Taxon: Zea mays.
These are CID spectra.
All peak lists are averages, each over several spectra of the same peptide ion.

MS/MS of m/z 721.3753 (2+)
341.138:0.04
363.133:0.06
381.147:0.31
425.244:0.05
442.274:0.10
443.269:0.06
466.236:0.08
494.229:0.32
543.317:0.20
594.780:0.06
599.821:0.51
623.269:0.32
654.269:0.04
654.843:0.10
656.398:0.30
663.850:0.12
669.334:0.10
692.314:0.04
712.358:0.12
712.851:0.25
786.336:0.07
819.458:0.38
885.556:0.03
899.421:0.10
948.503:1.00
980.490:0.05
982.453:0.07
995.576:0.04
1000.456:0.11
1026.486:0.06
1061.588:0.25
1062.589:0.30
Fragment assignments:
y8: 948.503
y10^2+: 599.821
y7: 819.458
b4: 494.229
b5: 623.269
b3: 381.147
y9 M+1: 1062.589
y6: 656.398
parent-NH3^2+: 712.851
y9: 1061.588
y5: 543.317
y11^2+: 663.850
parent-H2O^2+: 712.358
b8: 1000.456
y11-H2O^2+: 654.843
y4: 442.274
b7: 899.421
y8-NH3^2+: 466.236
b6: 786.336
b8-H2O: 982.453
b3-H2O: 363.133
y4-NH3: 425.244
Putative peptide: DQHIEYLTPGLR (high, 99%)
Elemental formula: C64H100N18O20 | Calculated mass: 1440.7361 Da | Intensity explained: 91% | Bonds covered: 8 of 11 | Stretches of unproven order: P9-R12